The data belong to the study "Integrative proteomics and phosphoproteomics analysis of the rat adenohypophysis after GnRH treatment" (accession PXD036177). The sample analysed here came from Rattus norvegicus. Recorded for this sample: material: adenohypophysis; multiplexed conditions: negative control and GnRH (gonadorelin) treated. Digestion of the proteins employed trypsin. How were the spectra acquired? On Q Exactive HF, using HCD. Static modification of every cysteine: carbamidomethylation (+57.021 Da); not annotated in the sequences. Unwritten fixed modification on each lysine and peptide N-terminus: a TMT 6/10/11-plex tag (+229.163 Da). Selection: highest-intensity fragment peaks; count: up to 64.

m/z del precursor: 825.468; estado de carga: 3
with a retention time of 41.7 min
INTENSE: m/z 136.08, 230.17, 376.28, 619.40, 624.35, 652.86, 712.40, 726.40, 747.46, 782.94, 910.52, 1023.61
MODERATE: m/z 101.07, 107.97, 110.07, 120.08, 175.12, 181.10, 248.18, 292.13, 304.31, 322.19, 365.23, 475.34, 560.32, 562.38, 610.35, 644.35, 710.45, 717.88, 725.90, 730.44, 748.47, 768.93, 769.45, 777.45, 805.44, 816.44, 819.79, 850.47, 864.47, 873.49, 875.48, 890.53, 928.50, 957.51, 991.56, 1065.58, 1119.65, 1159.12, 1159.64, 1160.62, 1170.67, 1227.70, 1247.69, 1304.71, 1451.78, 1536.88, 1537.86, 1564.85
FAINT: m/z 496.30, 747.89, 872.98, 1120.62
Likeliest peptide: REYVLTQQGFIYQGSVK (prob. 99%)
Mods: only the fixed ones; Chemical formula: C108[13C]8H182N26[15N]2O31; Calculated mass: 2473.3735 Da; Bonds covered: 13 of 16; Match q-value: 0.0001; From protein: Protein-glutamine gamma-glutamyltransferase 2 (Tgm2, Q9WVJ6); Residues: 157-173; Taxon: Rattus norvegicus
Fragment ions: 101.07: Q immonium; 120.08: F immonium; 136.08: Y immonium; 230.17: cleaved tag; 292.13: int. YQ; 365.23: y5-H2O++; 376.28: y1; 475.34: y2; 496.30: b6++; 560.32: b7++; 562.38: y3; 619.40: y4; 624.35: b8++; 644.35: b9-NH3++; 652.86: b9++; 717.88: b10-NH3++; 726.40: b10++; 730.44: y5-NH3; 747.46: y5; 777.45: b4; 782.94: b11++; 819.79: precursor-NH3+++; 864.47: b12++; 873.49: b5-NH3; 890.53: b5; 910.52: y6; 928.50: b13++; 1023.61: y7; 1119.65: b7; 1170.67: y8; 1227.70: y9; 1247.69: b8; 1304.71: b9; 1451.78: b10; 1536.88: a11; 1564.85: b11